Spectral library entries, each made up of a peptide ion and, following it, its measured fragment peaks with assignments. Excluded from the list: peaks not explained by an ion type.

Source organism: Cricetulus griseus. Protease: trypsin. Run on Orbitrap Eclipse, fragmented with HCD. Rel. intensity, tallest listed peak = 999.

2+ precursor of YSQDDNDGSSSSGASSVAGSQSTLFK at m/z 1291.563
```
(216.098 m/z, 115) "internal-SQ"
(223.108 m/z, 59) "a2"
(230.077 m/z, 55) "internal-DN"
(244.093 m/z, 91) "internal-QD"
(251.103 m/z, 54) "b2"
(276.171 m/z, 51) "y2-H2O"
(294.182 m/z, 366) "y2"
(331.126 m/z, 106) "internal-SQD"
(359.120 m/z, 93) "internal-QDD"
(361.151 m/z, 80) "b3-H2O"
(379.163 m/z, 50) "b3"
(407.266 m/z, 194) "y3"
(446.153 m/z, 94) "internal-SQDD"
(460.133 m/z, 66) "internal-DDND"
(494.188 m/z, 111) "b4"
(508.314 m/z, 206) "y4"
(595.346 m/z, 341) "y5"
(609.216 m/z, 104) "b5"
(706.380 m/z, 103) "y6-NH3"
(723.257 m/z, 85) "b6"
(723.403 m/z, 169) "y6"
(810.437 m/z, 250) "y7"
(820.274 m/z, 67) "b7-H2O"
(821.263 m/z, 95) "b7-NH3"
(838.288 m/z, 125) "b7"
(867.458 m/z, 779) "y8"
(920.486 m/z, 87) "y9-H2O"
(938.495 m/z, 999) "y9"
(964.327 m/z, 52) "b9-H2O"
(1037.563 m/z, 196) "y10"
(1124.595 m/z, 321) "y11"
(1193.607 m/z, 63) "y12-H2O"
(1211.627 m/z, 475) "y12"
(1282.665 m/z, 155) "y13"
(1339.685 m/z, 408) "y14"
(1426.717 m/z, 301) "y15"
(1495.732 m/z, 57) "y16-H2O"
(1513.748 m/z, 241) "y16"
(1600.782 m/z, 270) "y17"
(1687.805 m/z, 70) "y18"
(1688.814 m/z, 117) "y18 M+1"
(1744.834 m/z, 229) "y19"
(1859.859 m/z, 86) "y20"
```
ID confidence: confident

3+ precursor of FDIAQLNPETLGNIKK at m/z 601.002
```
(147.113 m/z, 136) "y1"
(185.129 m/z, 95) "internal-IA"
(200.103 m/z, 276) "internal-AQ"
(201.124 m/z, 188) "internal-DI-CO"
(227.103 m/z, 124) "internal-PE"
(228.135 m/z, 118) "internal-LN"
(229.119 m/z, 90) "internal-DI"
(235.108 m/z, 324) "a2"
(242.150 m/z, 108) "internal-QL"
(263.103 m/z, 559) "b2"
(313.188 m/z, 274) "internal-IAQ"
(376.188 m/z, 180) "b3"
(427.231 m/z, 89) "internal-AQLN"
(447.225 m/z, 79) "b4"
(500.296 m/z, 475) "y9 2+"
(557.318 m/z, 175) "y10 2+"
(559.358 m/z, 177) "y5"
(575.284 m/z, 93) "b5"
(613.860 m/z, 128) "y11 2+"
(668.885 m/z, 158) "y12-H2O 2+"
(669.379 m/z, 283) "y12-NH3 2+"
(677.890 m/z, 166) "y12 2+"
(713.409 m/z, 593) "y13 2+"
(761.432 m/z, 120) "y14-NH3 2+"
(769.950 m/z, 324) "y14 2+"
(773.490 m/z, 312) "y7"
(827.465 m/z, 134) "y15 2+"
(902.532 m/z, 105) "y8"
(999.586 m/z, 999) "y9"
(1113.629 m/z, 391) "y10"
(1226.713 m/z, 185) "y11"
```
ID confidence: confident